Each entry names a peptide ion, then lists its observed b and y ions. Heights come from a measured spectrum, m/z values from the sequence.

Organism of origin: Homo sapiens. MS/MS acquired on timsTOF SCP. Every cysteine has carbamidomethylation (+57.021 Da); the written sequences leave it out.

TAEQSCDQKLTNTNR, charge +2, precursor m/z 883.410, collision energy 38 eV
289.1619 | 946 "y2"
390.2096 | 946 "y3"
430.1932 | 771 "b4"
504.2525 | 368 "y4"
605.3002 | 596 "y5"
718.3842 | 859 "y6"
792.2828 | 683 "b7"
846.4792 | 999 "y7"
974.5378 | 736 "y8"
1089.5647 | 683 "y9"
1336.6274 | 561 "y11"

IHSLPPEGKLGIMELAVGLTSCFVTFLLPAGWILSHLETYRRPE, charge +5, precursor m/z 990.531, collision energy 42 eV
251.1503 | 999 "b2"
338.1823 | 678 "b3"
451.2664 | 704 "b4"
687.3841 | 791 "b13^2+"
700.8677 | 356 "y11^2+"
808.4474 | 791 "b15^2+"
843.9660 | 374 "b16^2+"
893.5002 | 513 "b17^2+"
922.0109 | 652 "b18^2+"
963.0051 | 400 "y16^2+"
978.5530 | 182 "b19^2+"
1019.5471 | 348 "y17^2+"
1072.6150 | 87 "b10"

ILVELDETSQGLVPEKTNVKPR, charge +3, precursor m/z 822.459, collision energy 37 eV
227.1754 | 639 "b2"
272.1717 | 529 "y2"
326.2438 | 519 "b3"
400.2667 | 450 "y3"
455.2864 | 699 "b4"
499.3351 | 609 "y4"
534.8116 | 979 "y9^2+"
568.3705 | 709 "b5"
613.3780 | 220 "y5"
669.3986 | 669 "y12^2+"
683.3974 | 859 "b6"
733.4279 | 360 "y13^2+"
776.9439 | 639 "y14^2+"
812.4400 | 210 "b7"
827.4678 | 310 "y15^2+"
913.4877 | 210 "b8"
949.5025 | 460 "y17^2+"
971.5632 | 999 "y8"
1006.0446 | 549 "y18^2+"
1033.5544 | 370 "b19^2+"
1068.6160 | 609 "y9"
1070.5659 | 709 "y19^2+"
1120.1001 | 769 "y20^2+"
1167.6844 | 90 "y10"

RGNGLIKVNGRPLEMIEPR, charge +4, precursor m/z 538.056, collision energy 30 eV
214.1299 | 131 "b2"
272.1717 | 668 "y2"
323.1731 | 352 "y5^2+"
328.1728 | 379 "b3"
385.1942 | 778 "b4"
401.2143 | 252 "y3"
444.2364 | 337 "y7^2+"
476.7880 | 152 "b9^2+"
498.2783 | 999 "b5"
514.2984 | 105 "y4"
583.3492 | 179 "b11^2+"
599.3240 | 720 "y10^2+"
611.3624 | 268 "b6"
645.3389 | 300 "y5"
656.3455 | 552 "y11^2+"
705.8798 | 105 "y12^2+"
739.4573 | 568 "b7"
752.9390 | 147 "b14^2+"
769.9272 | 442 "y13^2+"
774.3815 | 231 "y6"
818.4592 | 363 "b15^2+"
826.4692 | 431 "y14^2+"
952.5687 | 247 "b9"
984.5182 | 294 "y8"

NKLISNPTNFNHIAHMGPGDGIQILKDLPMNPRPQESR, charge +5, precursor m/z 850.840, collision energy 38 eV
243.1452 | 284 "b2"
262.1510 | 423 "y2"
356.2292 | 522 "b3"
519.2521 | 277 "y4"
616.3049 | 999 "y5"
662.8431 | 392 "y11^2+"
670.3882 | 461 "b6"
720.3566 | 622 "y12^2+"
840.9462 | 384 "y14^2+"
851.4446 | 522 "b15^2+"
897.4882 | 323 "y15^2+"
1046.5702 | 161 "y18^2+"
1243.6429 | 92 "b11"

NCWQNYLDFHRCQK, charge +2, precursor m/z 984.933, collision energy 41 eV
275.0808 | 999 "b2"
435.2020 | 537 "y3"
461.1602 | 699 "b3"
589.2188 | 112 "b4"
591.3032 | 699 "y4"
875.4305 | 662 "y6"
1094.4360 | 375 "b8"

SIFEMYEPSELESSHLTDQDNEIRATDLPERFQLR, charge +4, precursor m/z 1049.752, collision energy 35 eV
201.1234 | 754 "b2"
348.1918 | 999 "b3"
477.2344 | 703 "b4"
529.8089 | 683 "y8^2+"
608.2748 | 418 "b5"
771.3382 | 377 "b6"
807.9573 | 693 "y13^2+"
900.3808 | 652 "b7"
1051.0428 | 92 "y17^2+"
1084.4656 | 112 "b9"

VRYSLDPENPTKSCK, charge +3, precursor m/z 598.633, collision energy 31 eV
253.6397 | 126 "b4^2+"
307.1435 | 142 "y2"
360.6891 | 169 "y6^2+"
367.6952 | 297 "b6^2+"
394.1755 | 162 "y3"
416.2216 | 166 "b7^2+"
417.7105 | 160 "y7^2+"
419.2401 | 134 "b3"
480.7429 | 98 "b8^2+"
482.2318 | 48 "y8^2+"
506.2722 | 140 "b4"
522.2704 | 251 "y4"
530.7582 | 311 "y9^2+"
537.7643 | 173 "b9^2+"
619.3562 | 229 "b5"
623.3181 | 177 "y5"
688.3297 | 132 "y12^2+"
720.3709 | 485 "y6"
734.3832 | 999 "b6"
744.3781 | 106 "b13^2+"
831.4359 | 124 "b7"
834.4138 | 94 "y7"
960.4785 | 82 "b8"
963.4564 | 90 "y8"
1060.5092 | 118 "y9"
1074.5215 | 18 "b9"
1175.5361 | 22 "y10"

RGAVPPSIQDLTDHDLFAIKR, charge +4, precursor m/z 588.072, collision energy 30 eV
241.1477 | 225 "b5^2+"
285.1670 | 279 "b3"
303.2139 | 53 "y2"
374.2474 | 43 "y6^2+"
384.2354 | 999 "b4"
481.2881 | 92 "b5"
487.3351 | 332 "y4"
500.2903 | 122 "y8^2+"
557.8038 | 82 "y9^2+"
578.3409 | 58 "b6"
608.3276 | 97 "y10^2+"
634.4035 | 120 "y5"
664.8697 | 130 "y11^2+"
665.3729 | 289 "b7"
722.3832 | 212 "y12^2+"
747.4875 | 33 "y6"
778.4570 | 82 "b8"
786.4125 | 110 "y13^2+"
801.8972 | 112 "b15^2+"
862.5145 | 84 "y7"
886.4705 | 132 "y15^2+"
999.5734 | 90 "y8"
1114.6003 | 37 "y9"